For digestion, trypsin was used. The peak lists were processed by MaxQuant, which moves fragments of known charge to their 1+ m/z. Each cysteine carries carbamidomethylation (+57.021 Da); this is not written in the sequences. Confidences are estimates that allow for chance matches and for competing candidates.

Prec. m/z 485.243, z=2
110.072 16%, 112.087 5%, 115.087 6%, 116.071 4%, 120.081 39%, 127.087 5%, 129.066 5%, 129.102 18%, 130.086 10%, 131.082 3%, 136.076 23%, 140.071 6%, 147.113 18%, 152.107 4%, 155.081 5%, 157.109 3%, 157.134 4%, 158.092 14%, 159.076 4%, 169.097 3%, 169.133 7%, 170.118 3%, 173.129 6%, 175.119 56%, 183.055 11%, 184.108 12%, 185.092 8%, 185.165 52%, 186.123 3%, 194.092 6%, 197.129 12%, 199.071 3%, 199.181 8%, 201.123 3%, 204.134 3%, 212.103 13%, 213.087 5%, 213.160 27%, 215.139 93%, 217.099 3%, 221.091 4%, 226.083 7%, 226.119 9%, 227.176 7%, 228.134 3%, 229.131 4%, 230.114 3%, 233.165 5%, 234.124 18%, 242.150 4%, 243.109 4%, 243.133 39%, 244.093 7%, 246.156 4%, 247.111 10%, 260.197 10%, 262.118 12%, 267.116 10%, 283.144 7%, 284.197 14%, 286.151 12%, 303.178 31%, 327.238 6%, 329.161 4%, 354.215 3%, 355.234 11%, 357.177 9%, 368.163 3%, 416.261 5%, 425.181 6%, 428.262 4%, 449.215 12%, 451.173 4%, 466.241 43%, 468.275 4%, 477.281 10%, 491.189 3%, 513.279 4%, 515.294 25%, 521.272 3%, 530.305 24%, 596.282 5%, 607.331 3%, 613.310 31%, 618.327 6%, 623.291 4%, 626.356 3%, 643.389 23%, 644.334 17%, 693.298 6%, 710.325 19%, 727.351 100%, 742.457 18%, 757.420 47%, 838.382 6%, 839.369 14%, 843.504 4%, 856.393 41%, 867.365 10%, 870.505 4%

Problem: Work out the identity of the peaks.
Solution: 175.119 y1, 246.156 y2, 303.178 y3, 466.241 y4, 613.310 y5, 727.351 y6, 856.393 y7, 243.133 b2, 357.177 b3, 157.109 y1-H2O, 158.092 y1-NH3, 229.131 y2-NH3, 286.151 y3-NH3, 449.215 y4-NH3, 596.282 y5-NH3, 710.325 y6-NH3, 838.382 y7-H2O, 839.369 y7-NH3, 215.139 a2, 129.066 internal GA, 221.091 internal YG, 226.083 internal EN-H2O, 234.124 internal NF-CO, 244.093 internal EN, 262.118 internal NF, 368.163 internal FYG, 425.181 internal NFY, 112.087 R-NH3 immonium, 120.081 F immonium, 136.076 Y immonium

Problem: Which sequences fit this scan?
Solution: LENFYGAR (very strong)

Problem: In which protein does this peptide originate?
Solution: Dedicator of cytokinesis protein 7 isoform X1 (LOC118273235, A0A9R0EWG3, Spodoptera frugiperda), residues 1706 to 1713; the same sequence is also encoded elsewhere (other genes: 3).

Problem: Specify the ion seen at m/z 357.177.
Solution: Ion: b3. m/z: 357.177. Corresponds to the first 3 residues (LEN), charge 1+.

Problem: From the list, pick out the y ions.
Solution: y1, y2, y3, y4, y5, y6 and y7.

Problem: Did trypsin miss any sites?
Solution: There are none.